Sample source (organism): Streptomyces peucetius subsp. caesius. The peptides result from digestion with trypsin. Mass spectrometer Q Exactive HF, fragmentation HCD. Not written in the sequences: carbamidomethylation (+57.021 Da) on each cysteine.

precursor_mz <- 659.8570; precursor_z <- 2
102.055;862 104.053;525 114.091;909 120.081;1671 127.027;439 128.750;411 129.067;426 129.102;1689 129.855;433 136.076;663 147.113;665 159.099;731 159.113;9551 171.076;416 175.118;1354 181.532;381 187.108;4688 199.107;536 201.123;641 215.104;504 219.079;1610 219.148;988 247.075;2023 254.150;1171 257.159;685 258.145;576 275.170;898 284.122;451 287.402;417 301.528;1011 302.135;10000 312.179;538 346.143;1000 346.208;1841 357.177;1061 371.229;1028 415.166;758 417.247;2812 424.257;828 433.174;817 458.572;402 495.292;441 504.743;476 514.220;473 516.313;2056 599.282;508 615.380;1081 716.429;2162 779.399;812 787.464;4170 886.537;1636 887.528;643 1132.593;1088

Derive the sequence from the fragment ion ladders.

The precursor appears at m/z 659.8570 with charge 2+; its neutral mass is 1317.699 Da.

Take water plus a proton (19.018) as the start and read the y series from the C-terminus:
y1 147.113: +128.095 = K
y2 275.170: +128.057 = Q
y3 346.208: +71.038 = A
y4 417.247: +71.039 = A
y5 516.313: +99.066 = V
y6 615.380: +99.067 = V
y7 716.429: +101.049 = T
y8 787.464: +71.035 = A
y9 886.537: +99.073 = V
y11 1132.593: +246.056 = a gap consistent with D + M
Last y ion to whole peptide (MH+): 186.11 = a gap consistent with S + V

Beginning at a proton (1.007), read the b ions from the N-terminus:
b2 187.108: +186.101 = a gap consistent with S + V
b3 302.135: +115.027 = D
b4 433.174: +131.039 = M

From these steps alone: <gap 186.101>DMVATVVAAQK.

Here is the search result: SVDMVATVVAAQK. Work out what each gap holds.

186.101: SV, 186.100 by calculation
Calculated mass 1317.696 Da; observed 1317.699 Da.

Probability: 0.99
What each peak is:
- 104.053: immonium M
- 129.102: y1-H2O
- 147.113: y1
- 159.113: a2
- 187.108: b2
- 201.123: internal TV
- 215.104: internal VD
- 219.079: internal DM-CO
- 247.075: internal DM
- 257.159: y2-H2O
- 258.145: y2-NH3
- 275.170: y2
- 284.122: b3-H2O
- 302.135: b3
- 346.143: internal VDM
- 346.208: y3
- 371.229: internal VATV
- 415.166: b4-H2O
- 417.247: y4
- 433.174: b4
- 516.313: y5
- 615.380: y6
- 716.429: y7
- 787.464: y8
- 886.537: y9
- 1132.593: y11